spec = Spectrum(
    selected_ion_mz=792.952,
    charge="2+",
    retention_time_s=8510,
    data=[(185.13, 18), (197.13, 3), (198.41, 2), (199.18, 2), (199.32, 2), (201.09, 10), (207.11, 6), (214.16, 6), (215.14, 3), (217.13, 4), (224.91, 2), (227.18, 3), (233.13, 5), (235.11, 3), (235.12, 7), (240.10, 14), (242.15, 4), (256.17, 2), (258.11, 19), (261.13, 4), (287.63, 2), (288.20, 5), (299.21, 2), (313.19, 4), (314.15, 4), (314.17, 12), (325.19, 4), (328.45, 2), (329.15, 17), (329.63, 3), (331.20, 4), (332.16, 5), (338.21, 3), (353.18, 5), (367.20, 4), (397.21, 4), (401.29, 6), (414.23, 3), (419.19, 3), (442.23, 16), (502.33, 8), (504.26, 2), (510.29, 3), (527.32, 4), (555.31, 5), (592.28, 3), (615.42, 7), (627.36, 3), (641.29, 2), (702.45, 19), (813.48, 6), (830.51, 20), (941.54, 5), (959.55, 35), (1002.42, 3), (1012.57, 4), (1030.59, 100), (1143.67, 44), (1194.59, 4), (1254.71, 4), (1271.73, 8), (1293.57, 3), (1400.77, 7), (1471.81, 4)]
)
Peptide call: IAEQIAEQSLTLLR
Chance of being right: 99%
PTMs: none
Calculated monoisotopic mass: 1583.8883 Da
Backbone bonds with an ion: 12 of 13
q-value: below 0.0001
Taxon: Chlorobaculum tepidum
Precursor neutral mass: 1583.889 Da
Labelled peaks:
288.20  y2
401.29  y3
502.33  y4
615.42  y5
702.45  y6
830.51  y7
959.55  y8
1030.59  y9
1143.67  y10
1271.73  y11
1400.77  y12
1471.81  y13
185.13  b2
314.17  b3
442.23  b4
555.31  b5
813.48  y7-17
941.54  y8-18
1012.57  y9-18
1254.71  y11-17
627.36  y11-18^2
414.23  a4
527.32  a5
197.13  int. LT-18
199.18  int. LL-28
201.09  int. AE
214.16  int. QI-28
215.14  int. LT
227.18  int. LL
240.10  int. EQ-18
242.15  int. QI
258.11  int. EQ
313.19  int. QIA
329.15  int. AEQ

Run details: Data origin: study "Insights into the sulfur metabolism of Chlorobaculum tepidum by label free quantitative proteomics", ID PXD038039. Origin (species): Chlorobaculum tepidum TLS. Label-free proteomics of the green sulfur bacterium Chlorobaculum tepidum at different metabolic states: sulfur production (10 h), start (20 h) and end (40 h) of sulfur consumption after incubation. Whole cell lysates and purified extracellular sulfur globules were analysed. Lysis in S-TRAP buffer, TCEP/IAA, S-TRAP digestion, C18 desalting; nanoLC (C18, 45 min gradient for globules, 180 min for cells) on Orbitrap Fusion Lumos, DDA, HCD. Recorded for this sample: material: whole cell lysate; time: 40 hours post incubation. The digesting enzyme was trypsin. Fragmentation used: HCD.